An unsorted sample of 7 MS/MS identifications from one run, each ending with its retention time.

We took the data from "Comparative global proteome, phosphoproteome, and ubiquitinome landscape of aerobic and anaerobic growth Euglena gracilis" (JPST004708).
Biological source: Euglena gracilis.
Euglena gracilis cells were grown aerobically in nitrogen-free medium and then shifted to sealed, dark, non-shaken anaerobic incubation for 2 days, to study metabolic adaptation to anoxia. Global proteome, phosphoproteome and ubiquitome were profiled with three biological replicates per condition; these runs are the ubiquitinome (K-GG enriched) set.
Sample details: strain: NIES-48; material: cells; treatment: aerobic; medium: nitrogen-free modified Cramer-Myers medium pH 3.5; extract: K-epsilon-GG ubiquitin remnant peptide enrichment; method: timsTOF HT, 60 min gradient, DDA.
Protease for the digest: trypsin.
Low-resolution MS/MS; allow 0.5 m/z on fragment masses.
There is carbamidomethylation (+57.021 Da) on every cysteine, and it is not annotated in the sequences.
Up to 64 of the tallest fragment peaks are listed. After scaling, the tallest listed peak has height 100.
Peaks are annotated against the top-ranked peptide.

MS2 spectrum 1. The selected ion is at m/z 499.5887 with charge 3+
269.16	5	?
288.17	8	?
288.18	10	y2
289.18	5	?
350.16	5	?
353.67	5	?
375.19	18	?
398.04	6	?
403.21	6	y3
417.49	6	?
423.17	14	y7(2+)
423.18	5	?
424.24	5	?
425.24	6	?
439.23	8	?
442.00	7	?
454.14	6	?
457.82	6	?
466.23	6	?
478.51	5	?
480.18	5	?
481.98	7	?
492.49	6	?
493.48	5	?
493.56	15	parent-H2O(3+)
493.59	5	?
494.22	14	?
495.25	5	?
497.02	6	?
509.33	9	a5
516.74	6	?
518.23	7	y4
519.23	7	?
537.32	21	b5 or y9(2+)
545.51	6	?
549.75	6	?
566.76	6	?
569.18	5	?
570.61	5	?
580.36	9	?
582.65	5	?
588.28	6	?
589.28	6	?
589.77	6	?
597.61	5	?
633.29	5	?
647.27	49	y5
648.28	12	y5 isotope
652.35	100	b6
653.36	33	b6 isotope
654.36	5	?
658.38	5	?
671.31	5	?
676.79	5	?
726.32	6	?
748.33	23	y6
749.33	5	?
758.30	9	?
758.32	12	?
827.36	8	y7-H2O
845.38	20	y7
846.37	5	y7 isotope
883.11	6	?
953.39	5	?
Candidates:
1) GRPILDPTEDDIR | 99%
RT: 23.8 min

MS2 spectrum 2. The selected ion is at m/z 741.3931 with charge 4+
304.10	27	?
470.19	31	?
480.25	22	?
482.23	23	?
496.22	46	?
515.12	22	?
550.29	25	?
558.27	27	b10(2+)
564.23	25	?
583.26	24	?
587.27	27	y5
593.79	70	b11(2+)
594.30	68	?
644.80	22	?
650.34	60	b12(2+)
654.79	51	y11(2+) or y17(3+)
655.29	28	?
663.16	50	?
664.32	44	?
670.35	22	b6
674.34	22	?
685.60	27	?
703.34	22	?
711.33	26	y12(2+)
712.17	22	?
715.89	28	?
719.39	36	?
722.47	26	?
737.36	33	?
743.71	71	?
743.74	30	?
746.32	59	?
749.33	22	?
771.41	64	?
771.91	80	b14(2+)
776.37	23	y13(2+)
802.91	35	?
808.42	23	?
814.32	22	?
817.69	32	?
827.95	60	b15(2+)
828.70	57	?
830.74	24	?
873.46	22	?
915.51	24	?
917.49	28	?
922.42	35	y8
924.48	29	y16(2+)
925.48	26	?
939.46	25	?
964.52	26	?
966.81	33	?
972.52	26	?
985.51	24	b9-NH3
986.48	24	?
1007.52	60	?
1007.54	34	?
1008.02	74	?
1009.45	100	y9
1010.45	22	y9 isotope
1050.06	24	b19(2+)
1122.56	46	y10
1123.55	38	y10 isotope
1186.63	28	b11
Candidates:
1) KVFSAHFGQLAIIEIWLSGMFFHGAR | 99%
RT: 60.9 min

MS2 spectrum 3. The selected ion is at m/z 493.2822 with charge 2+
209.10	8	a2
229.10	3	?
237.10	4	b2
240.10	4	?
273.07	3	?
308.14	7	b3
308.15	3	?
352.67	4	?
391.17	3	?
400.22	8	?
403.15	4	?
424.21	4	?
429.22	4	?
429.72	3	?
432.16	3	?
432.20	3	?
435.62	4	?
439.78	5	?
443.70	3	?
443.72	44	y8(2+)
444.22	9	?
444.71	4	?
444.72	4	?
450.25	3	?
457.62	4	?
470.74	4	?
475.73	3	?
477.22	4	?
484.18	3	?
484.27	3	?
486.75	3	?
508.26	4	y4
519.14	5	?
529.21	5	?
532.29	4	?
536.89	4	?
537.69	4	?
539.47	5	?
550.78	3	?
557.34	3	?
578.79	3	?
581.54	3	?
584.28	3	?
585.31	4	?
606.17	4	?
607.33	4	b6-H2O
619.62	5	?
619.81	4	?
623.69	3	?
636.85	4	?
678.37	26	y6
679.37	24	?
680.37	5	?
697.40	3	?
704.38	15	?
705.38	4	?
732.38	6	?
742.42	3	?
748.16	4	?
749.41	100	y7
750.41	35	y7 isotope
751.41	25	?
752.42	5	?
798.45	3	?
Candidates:
1) VHAGIFVSR | 90%
RT: 16.6 min

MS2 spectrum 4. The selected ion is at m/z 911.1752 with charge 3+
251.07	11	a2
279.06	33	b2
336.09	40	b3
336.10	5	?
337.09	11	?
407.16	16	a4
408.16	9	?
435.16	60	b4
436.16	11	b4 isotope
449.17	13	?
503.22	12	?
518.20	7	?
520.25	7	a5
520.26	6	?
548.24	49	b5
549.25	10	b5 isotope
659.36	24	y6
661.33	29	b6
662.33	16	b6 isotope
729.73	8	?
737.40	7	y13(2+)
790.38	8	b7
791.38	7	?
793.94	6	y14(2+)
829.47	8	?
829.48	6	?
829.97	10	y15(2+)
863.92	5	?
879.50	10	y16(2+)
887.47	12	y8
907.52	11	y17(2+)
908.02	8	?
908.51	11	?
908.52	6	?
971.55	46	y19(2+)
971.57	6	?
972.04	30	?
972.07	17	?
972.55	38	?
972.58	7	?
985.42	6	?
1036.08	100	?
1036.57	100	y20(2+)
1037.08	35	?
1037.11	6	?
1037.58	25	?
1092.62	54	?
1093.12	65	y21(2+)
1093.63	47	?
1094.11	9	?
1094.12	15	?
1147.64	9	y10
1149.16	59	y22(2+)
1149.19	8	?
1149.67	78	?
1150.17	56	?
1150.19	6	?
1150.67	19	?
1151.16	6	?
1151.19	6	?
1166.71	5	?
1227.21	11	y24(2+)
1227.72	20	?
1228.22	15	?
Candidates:
1) DYGVLIEGAGVALRGLFIIDGEGKLR | 99%
RT: 59.8 min

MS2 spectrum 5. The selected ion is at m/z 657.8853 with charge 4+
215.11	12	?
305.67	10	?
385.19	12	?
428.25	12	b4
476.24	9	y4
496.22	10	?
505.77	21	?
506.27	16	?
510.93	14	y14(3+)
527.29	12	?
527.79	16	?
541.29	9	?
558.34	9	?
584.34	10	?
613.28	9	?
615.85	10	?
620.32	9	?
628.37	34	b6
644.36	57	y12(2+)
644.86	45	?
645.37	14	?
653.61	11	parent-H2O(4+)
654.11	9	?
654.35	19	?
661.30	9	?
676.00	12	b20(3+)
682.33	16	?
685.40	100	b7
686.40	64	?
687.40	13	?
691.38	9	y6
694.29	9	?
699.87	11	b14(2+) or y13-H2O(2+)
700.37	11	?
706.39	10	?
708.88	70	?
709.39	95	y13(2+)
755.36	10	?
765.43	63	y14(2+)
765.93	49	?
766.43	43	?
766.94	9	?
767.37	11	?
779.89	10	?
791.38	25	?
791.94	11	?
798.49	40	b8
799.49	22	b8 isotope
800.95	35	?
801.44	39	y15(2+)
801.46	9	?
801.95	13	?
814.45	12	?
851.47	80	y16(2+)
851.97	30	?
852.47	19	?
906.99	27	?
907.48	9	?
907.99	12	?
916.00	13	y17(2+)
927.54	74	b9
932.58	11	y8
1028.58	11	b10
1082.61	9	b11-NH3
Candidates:
1) KSVITVGIETALEGGQILKSKIDTK | 99%
RT: 50.4 min

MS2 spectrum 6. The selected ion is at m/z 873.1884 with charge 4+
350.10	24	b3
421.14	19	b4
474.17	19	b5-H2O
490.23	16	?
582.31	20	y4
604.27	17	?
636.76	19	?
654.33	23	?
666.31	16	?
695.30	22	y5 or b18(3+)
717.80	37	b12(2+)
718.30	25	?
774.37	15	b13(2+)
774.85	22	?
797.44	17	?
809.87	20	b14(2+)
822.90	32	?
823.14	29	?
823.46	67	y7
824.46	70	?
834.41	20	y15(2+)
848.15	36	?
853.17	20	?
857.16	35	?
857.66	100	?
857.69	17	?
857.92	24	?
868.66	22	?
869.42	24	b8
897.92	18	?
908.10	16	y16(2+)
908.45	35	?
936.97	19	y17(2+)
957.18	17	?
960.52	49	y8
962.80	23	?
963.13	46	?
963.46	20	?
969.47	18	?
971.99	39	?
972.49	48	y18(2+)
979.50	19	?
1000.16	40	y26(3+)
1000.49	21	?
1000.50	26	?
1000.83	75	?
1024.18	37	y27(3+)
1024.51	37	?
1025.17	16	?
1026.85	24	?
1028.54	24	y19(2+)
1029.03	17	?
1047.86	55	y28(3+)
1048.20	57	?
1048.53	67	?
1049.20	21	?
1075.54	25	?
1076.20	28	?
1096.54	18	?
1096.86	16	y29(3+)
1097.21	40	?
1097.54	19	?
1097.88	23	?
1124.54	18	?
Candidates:
1) TTM[Oxidation]AALYTHHQYIAGFIM[Oxidation]TGAFAHGAIFFIR | 99%
RT: 50.0 min

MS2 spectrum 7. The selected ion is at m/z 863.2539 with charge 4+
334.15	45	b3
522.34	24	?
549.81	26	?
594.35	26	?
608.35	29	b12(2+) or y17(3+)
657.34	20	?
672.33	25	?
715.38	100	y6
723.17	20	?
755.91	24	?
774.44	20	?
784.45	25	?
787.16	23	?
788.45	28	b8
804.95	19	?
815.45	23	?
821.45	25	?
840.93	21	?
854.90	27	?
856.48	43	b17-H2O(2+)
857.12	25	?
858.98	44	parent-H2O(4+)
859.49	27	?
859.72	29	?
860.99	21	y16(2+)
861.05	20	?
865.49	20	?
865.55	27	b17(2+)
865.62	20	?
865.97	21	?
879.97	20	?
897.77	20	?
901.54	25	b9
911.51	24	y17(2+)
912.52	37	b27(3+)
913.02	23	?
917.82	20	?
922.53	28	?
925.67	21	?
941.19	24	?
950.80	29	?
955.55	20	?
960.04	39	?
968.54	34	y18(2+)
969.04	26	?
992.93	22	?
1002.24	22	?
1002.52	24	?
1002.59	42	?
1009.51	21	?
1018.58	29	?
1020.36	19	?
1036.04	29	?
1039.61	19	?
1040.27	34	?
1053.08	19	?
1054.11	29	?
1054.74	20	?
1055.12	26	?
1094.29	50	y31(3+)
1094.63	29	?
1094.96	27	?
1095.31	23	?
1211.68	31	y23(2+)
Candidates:
1) AVYLGKGVLKSVEAVNTIVAPKLVGLDPTEQLK | 99%
RT: 50.3 min